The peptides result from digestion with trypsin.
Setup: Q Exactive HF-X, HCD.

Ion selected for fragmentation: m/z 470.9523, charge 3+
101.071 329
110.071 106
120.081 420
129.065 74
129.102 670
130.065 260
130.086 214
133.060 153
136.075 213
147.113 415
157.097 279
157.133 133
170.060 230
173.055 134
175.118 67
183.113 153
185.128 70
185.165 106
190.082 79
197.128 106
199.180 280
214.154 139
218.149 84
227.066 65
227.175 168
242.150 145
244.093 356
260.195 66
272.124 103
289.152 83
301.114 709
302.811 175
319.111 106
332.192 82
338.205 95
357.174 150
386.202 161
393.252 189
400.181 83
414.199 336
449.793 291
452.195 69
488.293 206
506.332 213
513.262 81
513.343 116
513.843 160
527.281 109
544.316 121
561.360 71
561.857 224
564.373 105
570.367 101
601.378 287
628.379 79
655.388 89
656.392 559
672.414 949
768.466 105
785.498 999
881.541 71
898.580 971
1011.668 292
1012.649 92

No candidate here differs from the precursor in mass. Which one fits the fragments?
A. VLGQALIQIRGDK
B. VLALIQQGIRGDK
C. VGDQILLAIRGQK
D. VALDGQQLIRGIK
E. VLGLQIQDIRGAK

C

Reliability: 99%
Ions assigned: 147.113 = y1+ | 332.192 = y3+ | 488.293 = y4+ | 601.378 = y5+ | 672.414 = y6+ | 785.498 = y7+ | 393.252 = y7++ | 898.580 = y8+ | 449.793 = y8++ | 1011.668 = y9+ | 506.332 = y9++ | 570.367 = y10++ | 656.392 = y12++ | 157.097 = b2+ | 272.124 = b3+ | 400.181 = b4+ | 513.262 = b5+ | 130.086 = y1-NH3+ | 655.388 = y6-NH3+ | 768.466 = y7-NH3+ | 561.857 = y10-NH3++ | 129.102 = a2+ | 157.133 = internal LA-CO | 173.055 = internal GD | 185.128 = internal LA | 199.180 = internal IL-CO | 214.154 = internal QI-CO | 227.175 = internal IL | 242.150 = internal QI | 244.093 = internal DQ | 301.114 = internal GDQ | 357.174 = internal DQI | 414.199 = internal GDQI | 101.071 = immonium Q